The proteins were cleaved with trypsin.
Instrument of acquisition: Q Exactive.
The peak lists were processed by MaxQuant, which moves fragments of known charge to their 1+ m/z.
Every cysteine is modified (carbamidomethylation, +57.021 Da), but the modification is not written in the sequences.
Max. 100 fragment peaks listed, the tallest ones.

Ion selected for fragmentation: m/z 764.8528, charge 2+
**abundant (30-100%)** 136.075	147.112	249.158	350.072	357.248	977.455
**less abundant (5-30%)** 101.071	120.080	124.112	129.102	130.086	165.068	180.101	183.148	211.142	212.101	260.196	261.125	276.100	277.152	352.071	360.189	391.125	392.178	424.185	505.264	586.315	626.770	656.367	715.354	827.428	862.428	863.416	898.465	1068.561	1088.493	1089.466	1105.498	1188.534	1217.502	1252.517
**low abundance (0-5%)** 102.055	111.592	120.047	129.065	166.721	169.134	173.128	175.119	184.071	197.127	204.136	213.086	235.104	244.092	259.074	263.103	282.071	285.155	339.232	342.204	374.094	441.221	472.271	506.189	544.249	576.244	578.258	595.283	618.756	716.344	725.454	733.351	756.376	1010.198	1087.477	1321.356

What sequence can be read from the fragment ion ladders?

The precursor, m/z 764.8528 with charge state 2+, has neutral mass 1527.691 Da.

y-ion series, C-terminus onward, starting at 19.018 (water plus a proton):
y1 147.112: +128.094 = K
y2 260.196: +113.084 = L/I
y3 357.248: +97.052 = P
y4 472.271: +115.023 = D
y5 586.315: +114.044 = N
y6 715.354: +129.039 = E
y7 862.428: +147.074 = F
y8 977.455: +115.027 = D
y9 1105.498: +128.043 = Q
y10 1252.517: +147.019 = M(+15.99)
From the final y ion to the whole peptide (MH+): 276.18 = a gap that this step does not resolve

b series, read from the N-terminus, starting from a proton (1.007):
b2 277.152: +276.145 = a gap (could be L/I + Y, in either order)
b3 424.185: +147.033 = M(+15.99)

Combined: <276.145>M[+15.9949]QDFENDPLK. These steps give only the mass of each gap. L stands for leucine or isoleucine, which have the same mass.

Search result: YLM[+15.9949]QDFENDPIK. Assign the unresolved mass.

Gap 276.145 -> YL (276.147)
The peptide's calculated mass is 1527.692 Da.

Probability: 0.99
Identified fragments:
136.075 imm(Y)
249.158 a2
357.248 y3
977.455 y8
147.112 y1
277.152 b2
862.428 y7
183.148 PI-CO internal
276.100 M[+15.9949]Q internal
120.080 imm(F)
130.086 y1-NH3
1105.498 y9
129.102 y1-H2O
586.315 y5
211.142 PI internal
715.354 y6
1252.517 y10
1088.493 y9-NH3
360.189 b3-CH4SO
391.125 M[+15.9949]QD internal
101.071 imm(Q)
260.196 y2
424.185 b3
261.125 LM[+15.9949] internal
626.770 y10++
472.271 y4
244.092 QD internal
544.249 y9-H2O++
1087.477 y9-H2O
213.086 DP internal
102.055 imm(E)